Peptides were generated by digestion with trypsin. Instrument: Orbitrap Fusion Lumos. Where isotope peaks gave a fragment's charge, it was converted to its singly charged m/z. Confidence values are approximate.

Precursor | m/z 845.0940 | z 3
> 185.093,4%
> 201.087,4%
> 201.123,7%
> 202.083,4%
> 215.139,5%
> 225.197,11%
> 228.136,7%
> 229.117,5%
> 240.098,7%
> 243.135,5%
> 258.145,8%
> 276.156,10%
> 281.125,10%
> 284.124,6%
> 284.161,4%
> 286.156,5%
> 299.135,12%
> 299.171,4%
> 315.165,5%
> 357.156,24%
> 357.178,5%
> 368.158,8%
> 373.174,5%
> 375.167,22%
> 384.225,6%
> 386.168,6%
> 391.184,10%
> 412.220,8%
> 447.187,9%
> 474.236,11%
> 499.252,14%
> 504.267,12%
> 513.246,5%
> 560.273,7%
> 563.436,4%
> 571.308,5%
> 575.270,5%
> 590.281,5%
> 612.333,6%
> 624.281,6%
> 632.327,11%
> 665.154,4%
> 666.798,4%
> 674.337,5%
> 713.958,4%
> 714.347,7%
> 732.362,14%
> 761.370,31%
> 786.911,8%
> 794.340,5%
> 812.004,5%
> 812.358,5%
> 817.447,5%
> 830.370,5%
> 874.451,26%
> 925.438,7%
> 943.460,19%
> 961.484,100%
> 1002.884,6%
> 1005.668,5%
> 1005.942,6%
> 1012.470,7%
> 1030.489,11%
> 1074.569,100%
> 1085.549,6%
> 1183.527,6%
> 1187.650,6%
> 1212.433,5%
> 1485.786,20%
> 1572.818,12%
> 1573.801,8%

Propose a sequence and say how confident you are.
STWVGESTISPSNILSLEQLDEK (almost certain)

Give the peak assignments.
int(SP) at 185.093 | int(IS) at 201.123 | int(SN) at 202.083 | int(TI) at 215.139 | int(NI) at 228.136 | int(LD) at 229.117 | int(LE) at 243.135 | y2-H2O at 258.145 | y2 at 276.156 | int(PSN-H2O) at 281.125 | int(WV) at 286.156 | int(PSN) at 299.135 | int(SNI) at 315.165 | b3-H2O at 357.156 | int(QLD) at 357.178 | y3-H2O at 373.174 | b3 at 375.167 | int(SPSN) at 386.168 | y3 at 391.184 | int(PSNI) at 412.220 | b4 at 474.236 | y4 at 504.267 | b5-H2O at 513.246 | int(PSNILS) at 612.333 | y5 at 632.327 | y6 at 761.370 | y14++ at 786.911 | b8-H2O at 830.370 | y7 at 874.451 | b9-H2O at 943.460 | y8 at 961.484 | b10-H2O at 1030.489 | y9 at 1074.569 | y10 at 1187.650 | y13 at 1485.786

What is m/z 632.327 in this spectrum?
The peak at m/z 632.327 is assigned to y5, which represents the last 5 residues (QLDEK), charge 1+.